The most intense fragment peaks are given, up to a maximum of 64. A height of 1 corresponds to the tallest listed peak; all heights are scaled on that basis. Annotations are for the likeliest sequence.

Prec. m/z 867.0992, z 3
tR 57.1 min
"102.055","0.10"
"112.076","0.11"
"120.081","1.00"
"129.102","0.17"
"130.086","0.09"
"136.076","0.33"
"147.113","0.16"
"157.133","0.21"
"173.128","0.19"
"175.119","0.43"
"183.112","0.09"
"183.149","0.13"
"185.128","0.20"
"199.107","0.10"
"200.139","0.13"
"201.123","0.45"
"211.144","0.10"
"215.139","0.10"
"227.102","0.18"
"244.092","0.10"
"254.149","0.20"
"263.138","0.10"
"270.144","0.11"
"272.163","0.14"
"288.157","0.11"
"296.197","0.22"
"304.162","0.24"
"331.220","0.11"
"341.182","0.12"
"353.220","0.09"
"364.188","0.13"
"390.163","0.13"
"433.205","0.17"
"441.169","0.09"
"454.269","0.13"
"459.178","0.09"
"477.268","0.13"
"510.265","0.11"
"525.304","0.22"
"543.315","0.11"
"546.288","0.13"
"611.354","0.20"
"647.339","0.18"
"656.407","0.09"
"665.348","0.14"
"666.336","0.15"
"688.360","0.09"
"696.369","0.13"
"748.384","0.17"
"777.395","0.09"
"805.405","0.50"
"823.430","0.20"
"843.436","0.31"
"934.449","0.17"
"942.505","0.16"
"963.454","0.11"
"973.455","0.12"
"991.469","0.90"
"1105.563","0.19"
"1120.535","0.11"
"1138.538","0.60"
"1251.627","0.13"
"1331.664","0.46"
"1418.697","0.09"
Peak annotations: {"175.12": "y1 +R", "304.16": "y2 +E", "433.21": "y3 +E", "546.29": "y4 +L", "647.34": "y5 +T", "748.38": "y6 +T", "805.41": "y7 +G", "934.45": "y8 +E", "991.47": "y9 +G", "1138.54": "y10 +F", "1251.63": "y11 +L", "185.13": "b2 +AL", "272.16": "b3 +S", "543.32": "b6 +VTA", "973.46": "y9-H2O", "1120.54": "y10-H2O", "963.45": "y19-H2O^2", "254.15": "b3-H2O", "353.22": "b4-H2O", "454.27": "b5-H2O", "525.30": "b6-H2O", "157.13": "a2", "173.13": "internal LS-CO", "183.11": "internal LS-H2O", "201.12": "internal LS", "215.14": "internal TL", "244.09": "internal AGD", "270.14": "internal SVT-H2O", "288.16": "internal SVT", "102.06": "immonium E", "120.08": "immonium F", "136.08": "immonium Y"}
Rank 1: ALSVTALYASGAGDALFGEGTTLEER (confidence 99%)
Modified residues: none | Elemental formula: C113H179N29O41 | Theoretical neutral mass: 2598.2813 Da | Precursor mass error: -2.1 ppm | Matched intensity: 62% | Bond coverage: 14 of 25 | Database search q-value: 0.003 | From protein: Collagen alpha-1(XII) chain (COL12A1, Q99715) | Species: Homo sapiens | Residues whose order the peaks leave open: A1-L2, V4-A6, L7-A15

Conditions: Sample source (organism): Homo sapiens. Sample details: material: dental calculus; extract: EDTA demineralization, FASP tryptic digest. Enzyme used for proteolysis: trypsin. Mass spectrometer used: Q Exactive HF.